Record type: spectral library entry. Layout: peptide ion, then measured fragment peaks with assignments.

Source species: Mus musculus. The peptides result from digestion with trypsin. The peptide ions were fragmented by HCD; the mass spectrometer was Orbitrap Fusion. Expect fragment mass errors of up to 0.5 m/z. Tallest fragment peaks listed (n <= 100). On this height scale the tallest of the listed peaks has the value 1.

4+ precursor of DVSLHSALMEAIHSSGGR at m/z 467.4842
127.12 / 0.07
142.12 / 0.10
169.14 / 0.07
173.14 / 0.11
187.15 / 1.00 = a2
188.10 / 0.11
215.06 / 0.10 = b2
225.13 / 0.08
251.16 / 0.04
261.11 / 0.04
272.21 / 0.06 = y3-NH3
291.81 / 0.10
300.74 / 0.33 = y6(2+)
320.21 / 0.07 = b6(2+)
338.18 / 0.11
357.28 / 0.05 = y7(2+)
376.22 / 0.10 = y4
392.87 / 0.10 = y8(2+)
448.39 / 0.07 = y9-H2O(2+)
457.44 / 0.09 = y9(2+)
463.25 / 0.38 = y5
464.24 / 0.09 = y5+i
479.20 / 0.21
485.21 / 0.36 = y14(3+)
522.91 / 0.16 = y10(2+) or y15(3+)
545.87 / 0.06
551.73 / 0.13 = y16(3+)
552.33 / 0.08 = b5
579.52 / 0.08 = y11(2+)
582.32 / 0.05 = y6-H2O
600.29 / 0.35 = y6
601.31 / 0.13 = y6+i
609.36 / 0.05
614.76 / 0.04 = y12(2+)
658.52 / 0.15 = y13(2+)
659.47 / 0.06
713.40 / 0.09 = y7
714.37 / 0.03 = y7+i
727.03 / 0.07 = y14(2+)
740.37 / 0.06
784.44 / 0.08 = y8
785.41 / 0.05
823.44 / 0.02 = b8
835.48 / 0.02
853.40 / 0.03
854.45 / 0.02
869.52 / 0.05
870.46 / 0.02
913.45 / 0.08 = y9
914.47 / 0.05 = y9+i
915.50 / 0.01
923.38 / 0.01
940.46 / 0.06
941.45 / 0.04
1044.50 / 0.05 = y10
1045.52 / 0.04 = y10+i
1053.50 / 0.01
1054.58 / 0.02
1157.55 / 0.01 = y11
Est. probability: 0.99

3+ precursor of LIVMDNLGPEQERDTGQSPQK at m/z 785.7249
129.17 / 0.09 = y1-H2O
130.12 / 0.03
149.11 / 0.06
155.08 / 0.03
185.18 / 0.04
199.19 / 0.53 = a2
200.18 / 0.09
203.13 / 0.08
226.17 / 0.08
227.19 / 0.45 = b2
228.16 / 0.07
260.10 / 0.07
326.21 / 0.13 = b3
327.21 / 0.04
346.14 / 0.03
355.17 / 0.05 = y3-NH3
361.08 / 0.05
372.24 / 0.16 = y3
435.23 / 0.03
438.30 / 0.04
457.35 / 0.05 = b4
459.22 / 0.08 = y4
474.36 / 0.02
484.56 / 0.03
500.44 / 0.03
508.94 / 0.03 = y9(2+)
556.42 / 0.04
557.32 / 0.04
573.26 / 0.05 = y10(2+)
599.13 / 0.03
644.29 / 0.04 = y6
671.23 / 0.04
675.31 / 0.05
679.31 / 0.03
694.11 / 0.04
695.34 / 0.04
748.59 / 0.10 = b13(2+)
750.39 / 0.13 = y13(2+)
779.09 / 0.71 = y14(2+)
780.00 / 0.15
835.61 / 0.17 = y15(2+)
869.32 / 0.05
883.88 / 0.06
892.68 / 0.27 = y16(2+)
893.60 / 0.10
895.31 / 0.06
913.57 / 0.16
914.54 / 0.10
941.24 / 0.05
942.18 / 0.06
950.16 / 0.51 = y17(2+)
951.10 / 0.19
1007.14 / 0.14
1015.73 / 0.66 = y18(2+)
1016.59 / 0.31
1040.73 / 0.15 = b19(2+)
1065.32 / 1.00 = y19(2+)
1066.19 / 0.41
1104.94 / 0.04
1111.69 / 0.04
1112.70 / 0.04
1121.77 / 0.04 = y20(2+)
1122.54 / 0.04
1161.82 / 0.04
1204.54 / 0.02
1211.72 / 0.05
1212.52 / 0.04
1268.45 / 0.03
1281.93 / 0.01
1287.66 / 0.02
1324.58 / 0.01
1333.55 / 0.02
1410.62 / 0.02
1412.72 / 0.01
Est. probability: 0.99

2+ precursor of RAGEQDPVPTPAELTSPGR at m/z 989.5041
129.19 / 0.04 = a1
136.09 / 0.02
157.01 / 0.03
159.09 / 0.02
175.14 / 0.06 = y1
185.15 / 0.02
215.15 / 0.03 = y2-NH3
226.17 / 0.02
228.16 / 0.02 = b2
237.19 / 0.02
243.24 / 0.02
244.20 / 0.02
312.18 / 0.07 = y3-NH3
329.23 / 0.03 = y3
339.15 / 0.04
361.20 / 0.03
397.22 / 0.02 = b4-NH3
399.22 / 0.03 = y4-NH3
414.24 / 0.06 = b4
415.30 / 0.02 = b4+i
416.19 / 0.02 = y4
446.27 / 0.02
452.15 / 0.02
469.18 / 0.02
517.34 / 0.02 = y5
542.27 / 0.03 = b5
560.34 / 0.05
563.28 / 0.02 = y11(2+)
568.34 / 0.03
585.33 / 0.04
630.40 / 0.07 = y6
631.40 / 0.04
640.33 / 0.07 = b6-NH3
657.29 / 1.00 = b6
658.32 / 0.35 = b6+i
659.42 / 0.05
708.45 / 0.02
731.49 / 0.03
758.55 / 0.02
761.39 / 0.02
797.68 / 0.03
799.16 / 0.02
815.68 / 0.08
816.53 / 0.05
853.41 / 0.06 = b8
854.44 / 0.04 = b8+i
894.54 / 0.17
895.52 / 0.10
926.58 / 0.20
967.77 / 0.12
980.82 / 0.33 = prec-H2O(2+)
981.67 / 0.34
1038.36 / 0.03
1042.06 / 0.03
1051.59 / 0.03 = b10
1052.50 / 0.03
1072.72 / 0.03
1090.58 / 0.02
1125.61 / 0.06 = y11
1161.68 / 0.11
1162.77 / 0.10
1163.68 / 0.07
1164.61 / 0.03
1191.37 / 0.04
1217.61 / 0.02
1243.70 / 0.03
1246.08 / 0.02
1261.84 / 0.02
1277.76 / 0.02
1278.61 / 0.02
1321.69 / 0.73 = y13
1322.70 / 0.61 = y13+i
1323.66 / 0.17
1329.61 / 0.03
1348.68 / 0.05 = b13
1349.67 / 0.03 = b13+i
1418.79 / 0.01 = y14-H2O
1436.76 / 0.01 = y14
1437.67 / 0.01 = y14+i
1462.57 / 0.01
1564.97 / 0.01
Est. probability: 0.99

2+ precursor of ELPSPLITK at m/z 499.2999
129.16 / 0.22 = y1-H2O
147.16 / 0.12 = y1
157.10 / 0.22
175.15 / 0.13
185.18 / 0.30
197.13 / 0.26
211.15 / 0.10
215.14 / 0.88 = a2
216.13 / 0.11
243.13 / 0.12 = b2
248.14 / 0.11 = y2
286.29 / 0.12 = y5(2+)
324.23 / 0.09
338.11 / 0.06
361.23 / 0.09 = y3
377.21 / 0.11
378.42 / 1.00 = y7(2+)
395.25 / 0.14
425.26 / 0.05
472.30 / 0.08
480.15 / 0.07
481.30 / 0.06
490.30 / 0.11 = prec-H2O(2+)
508.34 / 0.13
509.35 / 0.05
529.53 / 0.05
571.40 / 0.59 = y5
572.38 / 0.23 = y5+i
609.26 / 0.05
616.53 / 0.05
640.26 / 0.05
658.45 / 0.31 = y6
659.40 / 0.12 = y6+i
668.39 / 0.08
737.40 / 0.06 = y7-H2O
738.49 / 0.04
750.46 / 0.05 = b7
755.50 / 0.67 = y7
756.48 / 0.35 = y7+i
772.47 / 0.09
807.46 / 0.02
827.36 / 0.02
861.42 / 0.08
878.47 / 0.02
885.48 / 0.03
886.43 / 0.02
911.64 / 0.02
988.61 / 0.02
Est. probability: 0.99

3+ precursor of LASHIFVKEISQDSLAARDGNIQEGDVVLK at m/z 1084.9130
129.13 / 0.26 = y1-H2O
130.04 / 0.13
136.10 / 0.07
147.09 / 0.23 = y1
173.19 / 0.10
175.13 / 0.10
201.14 / 0.11
204.16 / 0.10
244.18 / 0.08 = a3
260.26 / 0.36 = y2
272.16 / 0.10 = b3
283.17 / 0.08
339.14 / 0.09
359.26 / 0.23 = y3
360.22 / 0.07 = y3+i
363.23 / 0.06
381.23 / 0.16 = a4
391.30 / 0.13 = b4-H2O
409.26 / 0.36 = b4
410.22 / 0.11 = b4+i
458.40 / 0.30 = y4
459.34 / 0.14
494.35 / 0.27 = a5
495.34 / 0.07
500.25 / 0.12
522.35 / 0.59 = b5
523.37 / 0.25 = b5+i
558.37 / 0.11
567.59 / 0.20
582.35 / 0.09
630.45 / 0.14 = y6
642.54 / 0.08
651.37 / 0.06 = b6-H2O
669.38 / 0.30 = b6
670.41 / 0.14 = b6+i
671.44 / 0.09
714.44 / 0.21
740.24 / 0.10
767.50 / 0.11
768.46 / 0.35 = b7
769.49 / 0.16 = b7+i
770.31 / 0.11
840.50 / 0.18 = y16-H2O(2+)
869.68 / 0.18
871.33 / 0.11
875.91 / 0.11
893.22 / 0.52 = y17(2+)
894.12 / 0.23
926.78 / 0.22
933.01 / 1.00
965.89 / 0.31 = b27(3+)
982.50 / 0.27
983.39 / 0.28
995.01 / 0.47 = y27(3+)
1024.03 / 0.61 = y28(3+)
1057.68 / 0.71
1058.75 / 0.37
1079.33 / 0.91 = prec-H2O(3+)
1080.04 / 0.55
1105.77 / 0.20 = y21-H2O(2+)
1114.89 / 0.35 = y21(2+)
1170.76 / 0.26
1178.97 / 0.24 = y22(2+)
1179.80 / 0.60
1184.02 / 0.20 = b22(2+)
1242.96 / 0.21
1243.84 / 0.76
1248.72 / 0.21
1271.82 / 0.61
1293.02 / 0.40 = y24(2+)
1293.81 / 0.43
1312.61 / 0.24 = b24(2+)
1313.51 / 0.11
1366.57 / 0.98 = y25(2+)
1367.36 / 0.91
1398.94 / 0.47
1399.71 / 0.13
1423.33 / 0.27
1424.44 / 0.08
1448.03 / 0.09 = b27(2+)
1448.83 / 0.14
1497.95 / 0.11
1498.83 / 0.09
1534.79 / 0.02 = y28(2+)
1536.64 / 0.02
1540.38 / 0.03
1554.01 / 0.04 = b29(2+)
1555.02 / 0.04
1555.94 / 0.04 = b14
1632.85 / 0.01
1670.96 / 0.01
1694.57 / 0.01
1786.04 / 0.01
Est. probability: 0.99